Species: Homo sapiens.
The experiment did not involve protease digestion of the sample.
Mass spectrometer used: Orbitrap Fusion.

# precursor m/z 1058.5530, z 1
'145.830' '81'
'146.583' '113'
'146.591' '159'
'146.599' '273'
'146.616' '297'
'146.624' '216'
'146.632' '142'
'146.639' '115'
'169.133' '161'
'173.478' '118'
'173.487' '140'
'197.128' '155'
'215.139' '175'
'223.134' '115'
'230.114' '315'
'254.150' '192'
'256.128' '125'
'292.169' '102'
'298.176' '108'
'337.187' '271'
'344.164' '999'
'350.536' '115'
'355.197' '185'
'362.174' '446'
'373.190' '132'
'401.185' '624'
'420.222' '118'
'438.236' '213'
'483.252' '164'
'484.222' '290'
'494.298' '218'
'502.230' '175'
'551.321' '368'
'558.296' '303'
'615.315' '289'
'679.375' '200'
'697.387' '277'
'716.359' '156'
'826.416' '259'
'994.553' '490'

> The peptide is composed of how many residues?
A total of 10 residues.

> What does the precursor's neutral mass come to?
Mass (neutral) 1057.546 Da, computed as (m/z − 1.00728) × 1.

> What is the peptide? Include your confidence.
1) TQLTGPVM[Oxidation]PV | near certain, 99%

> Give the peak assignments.
197.128 y2-H2O, 215.139 y2, 230.114 b2, 254.150 internal GPV, 256.128 internal TGP, 298.176 y3-CH4SO, 344.164 y3-H2O, 355.197 internal TGPV, 362.174 y3, 401.185 internal GPVM[Oxidation], 483.252 b5-H2O, 494.298 y5-CH4SO, 551.321 y6-CH4SO, 558.296 y5, 615.315 y6, 679.375 b7-H2O, 697.387 b7, 716.359 y7, 826.416 b8-H2O, 994.553 parent-CH4SO

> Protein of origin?
Large ribosomal subunit protein eL13 (RPL13, P26373), residues 148 to 157.

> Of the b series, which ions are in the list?
b2 and b7.

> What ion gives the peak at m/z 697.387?
That's b7 at m/z 697.387, in other words the first 7 residues (TQLTGPV), charge 1+.